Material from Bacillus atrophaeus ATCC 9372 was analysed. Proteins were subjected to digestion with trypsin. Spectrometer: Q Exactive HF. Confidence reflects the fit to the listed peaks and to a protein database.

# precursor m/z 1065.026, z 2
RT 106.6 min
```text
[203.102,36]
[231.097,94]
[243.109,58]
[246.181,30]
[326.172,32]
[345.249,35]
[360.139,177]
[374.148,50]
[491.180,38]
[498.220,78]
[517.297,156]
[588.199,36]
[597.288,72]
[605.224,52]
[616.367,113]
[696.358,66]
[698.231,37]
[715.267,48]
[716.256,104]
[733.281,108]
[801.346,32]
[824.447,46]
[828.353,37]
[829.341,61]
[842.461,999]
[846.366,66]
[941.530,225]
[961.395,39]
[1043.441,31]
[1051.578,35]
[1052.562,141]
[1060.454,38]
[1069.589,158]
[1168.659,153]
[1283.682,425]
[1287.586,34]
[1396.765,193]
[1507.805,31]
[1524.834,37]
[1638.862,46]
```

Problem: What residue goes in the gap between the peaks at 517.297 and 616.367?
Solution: The spacing of 99.070 matches valine (V), whose residue mass is 99.068.

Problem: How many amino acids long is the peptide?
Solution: The peptide is 19 residues long.

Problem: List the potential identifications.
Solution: TEEMNQIDVQVPEVGDVVK, secure, 99%

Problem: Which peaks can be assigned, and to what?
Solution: a2 203.102; b2 231.097; internal NQ 243.109; y2 246.181; internal VPE 326.172; y3 345.249; b3 360.139; internal MNQ 374.148; b4 491.180; internal PEVGD 498.220; y5 517.297; b5-NH3 588.199; internal PEVGDV 597.288; b5 605.224; y6 616.367; b6-H2O 715.267; b6-NH3 716.256; b6 733.281; y8-H2O 824.447; b7-H2O 828.353; b7-NH3 829.341; y8 842.461; b7 846.366; y9 941.530; b8 961.395; b9-NH3 1043.441; y10-H2O 1051.578; y10-NH3 1052.562; b9 1060.454; y10 1069.589; y11 1168.659; y12 1283.682; b11 1287.586; y13 1396.765; y14-NH3 1507.805; y14 1524.834; y15 1638.862

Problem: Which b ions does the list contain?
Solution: b2, b3, b4, b5, b6, b7, b8, b9 and b11.

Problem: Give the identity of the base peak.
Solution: m/z 842.461 = y8; the last 8 residues (PEVGDVVK), charge 1+.

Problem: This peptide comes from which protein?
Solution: 30S ribosomal protein S1 (rpsA, A0ABN3ZBF6), residues 2 to 20.